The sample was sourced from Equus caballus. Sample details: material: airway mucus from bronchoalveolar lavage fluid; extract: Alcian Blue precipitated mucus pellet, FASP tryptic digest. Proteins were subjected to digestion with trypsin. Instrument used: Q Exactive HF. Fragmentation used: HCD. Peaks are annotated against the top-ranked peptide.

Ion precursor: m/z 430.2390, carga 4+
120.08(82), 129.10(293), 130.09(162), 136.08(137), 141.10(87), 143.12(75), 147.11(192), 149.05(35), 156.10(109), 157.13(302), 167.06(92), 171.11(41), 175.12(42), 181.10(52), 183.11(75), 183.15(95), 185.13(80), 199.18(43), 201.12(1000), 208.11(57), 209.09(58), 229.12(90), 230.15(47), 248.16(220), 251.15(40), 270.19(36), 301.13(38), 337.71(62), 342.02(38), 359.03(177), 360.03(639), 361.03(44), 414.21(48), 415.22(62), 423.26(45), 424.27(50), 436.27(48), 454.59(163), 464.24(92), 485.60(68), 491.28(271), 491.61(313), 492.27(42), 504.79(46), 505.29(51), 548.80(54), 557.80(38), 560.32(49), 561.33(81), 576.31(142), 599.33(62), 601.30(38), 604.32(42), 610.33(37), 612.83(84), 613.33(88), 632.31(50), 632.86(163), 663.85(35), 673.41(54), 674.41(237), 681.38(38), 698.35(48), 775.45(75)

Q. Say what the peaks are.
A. y(1) +K = 147.11 | y(2) +T = 248.16 | y(4) +SE = 464.24 | y(5) +H = 601.30 | y(6) +P = 698.35 | y(10)++ = 576.31 | y(11)++ +I = 632.86 | y(12)++ +P = 681.38 | y(12)+++ = 454.59 | b(2) +DI = 229.12 | y(1)-H2O = 129.10 | y(1)-NH3 = 130.09 | y(2)-H2O = 230.15 | a(2) = 201.12

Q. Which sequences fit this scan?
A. DIQPILRPSPHSETK (confidence 99%)

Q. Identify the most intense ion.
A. The annotation at m/z 201.12 is a(2), which stands for the first 2 residues (DI), charge 1+, minus CO.

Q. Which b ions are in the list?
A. b2.